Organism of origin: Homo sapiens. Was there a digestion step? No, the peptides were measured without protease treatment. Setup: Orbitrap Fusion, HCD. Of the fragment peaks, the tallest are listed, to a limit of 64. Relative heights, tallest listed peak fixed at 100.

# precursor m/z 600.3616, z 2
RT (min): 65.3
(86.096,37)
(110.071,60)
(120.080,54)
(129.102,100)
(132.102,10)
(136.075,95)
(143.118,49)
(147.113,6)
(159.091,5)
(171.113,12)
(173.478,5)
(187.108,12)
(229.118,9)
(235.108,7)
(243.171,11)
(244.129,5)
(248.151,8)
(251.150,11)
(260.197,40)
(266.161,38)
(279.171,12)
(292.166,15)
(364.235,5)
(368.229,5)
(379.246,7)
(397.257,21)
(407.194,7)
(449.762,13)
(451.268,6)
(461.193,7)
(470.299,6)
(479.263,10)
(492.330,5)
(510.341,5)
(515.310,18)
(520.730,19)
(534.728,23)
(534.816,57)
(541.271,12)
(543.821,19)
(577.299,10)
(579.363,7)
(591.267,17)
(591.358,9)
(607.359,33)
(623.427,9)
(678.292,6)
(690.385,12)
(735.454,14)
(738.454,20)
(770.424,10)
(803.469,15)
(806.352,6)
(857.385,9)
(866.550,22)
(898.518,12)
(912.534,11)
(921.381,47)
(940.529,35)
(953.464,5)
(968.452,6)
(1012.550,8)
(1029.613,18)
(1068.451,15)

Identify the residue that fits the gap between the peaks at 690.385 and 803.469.
That is a gap of 113.084, so it matches leucine or isoleucine (L/I) (residue mass 113.084).

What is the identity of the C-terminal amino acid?
Residue: leucine or isoleucine (L/I).

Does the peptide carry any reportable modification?
No modification to report.

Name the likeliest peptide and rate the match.
#1 GLYKDLLHKI (firm, 99%)

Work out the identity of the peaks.
86.096: immonium L/I, 110.071: immonium H, 132.102: y1, 136.075: immonium Y, 143.118: a2, 171.113: b2, 229.118: int. DL, 243.171: y2-NH3, 244.129: int. KD, 251.150: int. LH, 260.197: y2, 266.161: int. HK, 292.166: int. YK, 364.235: int. LLH, 379.246: y3-H2O, 397.257: y3, 407.194: int. YKD, 470.299: int. KDLL, 479.263: int. DLLH, 492.330: y4-H2O, 510.341: y4, 515.310: y8^2+, 534.816: b9^2+, 577.299: b5, 591.358: prec-H2O^2+, 623.427: y5, 690.385: b6, 738.454: y6, 803.469: b7, 866.550: y7, 912.534: a8, 940.529: b8, 1029.613: y8
Probable second peptide in the scan: KM(+15.99)WESQDFL/2 at m/z 600.27, with 279.171: y2, 678.292: b5, 806.352: b6, 921.381: b7, 1068.451: b8